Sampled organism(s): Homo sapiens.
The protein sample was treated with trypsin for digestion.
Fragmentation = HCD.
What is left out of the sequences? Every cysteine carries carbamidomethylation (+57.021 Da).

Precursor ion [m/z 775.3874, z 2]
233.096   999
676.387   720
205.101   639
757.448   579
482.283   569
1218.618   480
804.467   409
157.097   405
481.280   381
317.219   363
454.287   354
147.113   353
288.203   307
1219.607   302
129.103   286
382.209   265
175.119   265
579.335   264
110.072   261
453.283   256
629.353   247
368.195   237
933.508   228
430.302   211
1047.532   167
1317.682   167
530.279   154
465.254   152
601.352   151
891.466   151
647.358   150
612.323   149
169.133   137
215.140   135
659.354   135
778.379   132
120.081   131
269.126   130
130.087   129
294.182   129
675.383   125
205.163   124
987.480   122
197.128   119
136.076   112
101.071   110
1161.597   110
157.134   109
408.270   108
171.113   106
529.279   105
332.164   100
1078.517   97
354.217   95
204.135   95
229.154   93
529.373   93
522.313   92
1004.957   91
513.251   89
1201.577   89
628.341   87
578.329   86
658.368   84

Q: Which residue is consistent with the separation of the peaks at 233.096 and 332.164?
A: That is a gap of 99.068, so it matches valine (V) (residue mass 99.068).

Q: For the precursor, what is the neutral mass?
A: The value is 1548.760 Da, the product of (m/z − 1.00728) and 2.

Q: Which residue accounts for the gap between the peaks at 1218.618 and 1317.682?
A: Observed difference: 99.064. Matching residue: valine (V). Residue mass: 99.068.

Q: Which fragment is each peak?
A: y1 +K at 147.11, y3 +GL at 317.22, y4 +L at 430.30, y5 +V at 529.37, y8 +GSM at 804.47, y9 +E at 933.51, y11 +NN at 1161.60, y12 +G at 1218.62, y13 +V at 1317.68, b2 +TM at 233.10, b3 +V at 332.16, y1-H2O at 129.10, y1-NH3 at 130.09, a2 at 205.10

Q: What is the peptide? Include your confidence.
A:
1) TMVGNNEGSMVLGLK (prob. 99%)

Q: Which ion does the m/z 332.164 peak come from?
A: The signal at m/z 332.164 corresponds to b3, namely the first 3 residues (TMV), charge 1+.

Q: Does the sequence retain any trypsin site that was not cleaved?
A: There are none.

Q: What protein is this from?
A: Sorting and assembly machinery component 50 homolog (SAMM50, Q9Y512), residues 134 to 148.

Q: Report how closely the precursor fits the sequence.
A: Taking 775.3893 as the calculated m/z, the error equals -2.4 ppm.